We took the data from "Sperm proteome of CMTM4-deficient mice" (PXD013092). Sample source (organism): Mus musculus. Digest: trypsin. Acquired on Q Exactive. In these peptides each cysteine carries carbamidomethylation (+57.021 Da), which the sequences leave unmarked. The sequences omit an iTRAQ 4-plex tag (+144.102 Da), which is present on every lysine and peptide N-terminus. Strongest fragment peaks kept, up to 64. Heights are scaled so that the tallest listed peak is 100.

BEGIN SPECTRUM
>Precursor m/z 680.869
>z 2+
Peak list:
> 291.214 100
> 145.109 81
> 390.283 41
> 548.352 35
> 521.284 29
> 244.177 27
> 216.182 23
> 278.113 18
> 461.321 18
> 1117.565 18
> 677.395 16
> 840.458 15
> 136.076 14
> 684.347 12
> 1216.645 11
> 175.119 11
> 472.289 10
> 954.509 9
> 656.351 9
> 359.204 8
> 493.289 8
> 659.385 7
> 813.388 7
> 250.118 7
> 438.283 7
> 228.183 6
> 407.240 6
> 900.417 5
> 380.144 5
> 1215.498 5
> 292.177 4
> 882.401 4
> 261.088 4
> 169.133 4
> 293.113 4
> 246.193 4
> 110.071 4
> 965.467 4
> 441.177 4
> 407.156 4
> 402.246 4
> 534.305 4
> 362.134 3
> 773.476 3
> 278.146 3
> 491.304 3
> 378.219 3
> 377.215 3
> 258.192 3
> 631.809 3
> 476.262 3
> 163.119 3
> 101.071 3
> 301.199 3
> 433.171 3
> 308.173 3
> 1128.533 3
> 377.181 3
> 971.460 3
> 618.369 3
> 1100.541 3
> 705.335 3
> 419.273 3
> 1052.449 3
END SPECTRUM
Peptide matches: {"VYNYESAVK": "99%"}
Modified residues: only the fixed ones; Elemental formula: C57[13C]6H97N13[15N]2O18; Explained intensity: 78%; Bonds covered: 8 of 8; Protein match: Putative malate dehydrogenase 1B (Mdh1b, Q5F204); Observed mass: 1359.723 Da; Residues whose order the peaks leave open: none
Fragment assignments:
136.076	imm Y
145.109	whole tag
216.182	a1
244.177	b1
250.118	internal-YN-28
278.113	internal-YN
291.214	y1
293.113	internal-YE
362.134	internal-YES-18
380.144	internal-YES
390.283	y2
407.156	internal-NYE
407.240	b2
441.177	internal-YNY
461.321	y3
493.289	a3
521.284	b3
548.352	y4
656.351	a4
659.385	y5-18
677.395	y5
684.347	b4
813.388	b5
840.458	y6
900.417	b6
954.509	y7
971.460	b7
1100.541	y8-17
1117.565	y8